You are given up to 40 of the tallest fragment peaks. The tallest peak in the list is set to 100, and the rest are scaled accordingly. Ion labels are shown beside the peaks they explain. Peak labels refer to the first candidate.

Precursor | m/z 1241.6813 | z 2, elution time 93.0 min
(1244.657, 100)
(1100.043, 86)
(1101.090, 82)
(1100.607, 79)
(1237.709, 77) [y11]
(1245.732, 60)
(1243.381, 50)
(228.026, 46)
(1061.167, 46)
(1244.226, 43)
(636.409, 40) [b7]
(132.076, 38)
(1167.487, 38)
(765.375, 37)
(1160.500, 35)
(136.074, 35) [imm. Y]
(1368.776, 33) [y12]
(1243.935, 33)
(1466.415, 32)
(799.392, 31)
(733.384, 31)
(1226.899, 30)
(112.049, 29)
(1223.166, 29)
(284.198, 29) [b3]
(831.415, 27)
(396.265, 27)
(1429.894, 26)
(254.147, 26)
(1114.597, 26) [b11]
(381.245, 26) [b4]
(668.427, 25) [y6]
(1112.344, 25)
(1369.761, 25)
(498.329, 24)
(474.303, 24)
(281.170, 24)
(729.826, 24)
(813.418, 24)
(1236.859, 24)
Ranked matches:
* AIVPVGVYESVMPMDILPTPLLK | 90%
Mods: none | Calculated monoisotopic mass: 2481.3627 Da | Intensity explained: 19% | Bond coverage: 6 of 22 | Protein: Na(+)-translocating NADH-quinone reductase subunit A (nqrA, G4STG3) | Residues: 377-399 | Precursor neutral mass: 2481.348 Da

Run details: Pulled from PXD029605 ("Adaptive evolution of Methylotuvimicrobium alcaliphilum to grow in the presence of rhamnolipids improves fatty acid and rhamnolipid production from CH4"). Derived from Methylotuvimicrobium alcaliphilum 20Z. The sample: material: cells; medium: Pi medium with methane. Digestion: trypsin. Spectra from 6550 iFunnel Q-TOF LC/MS.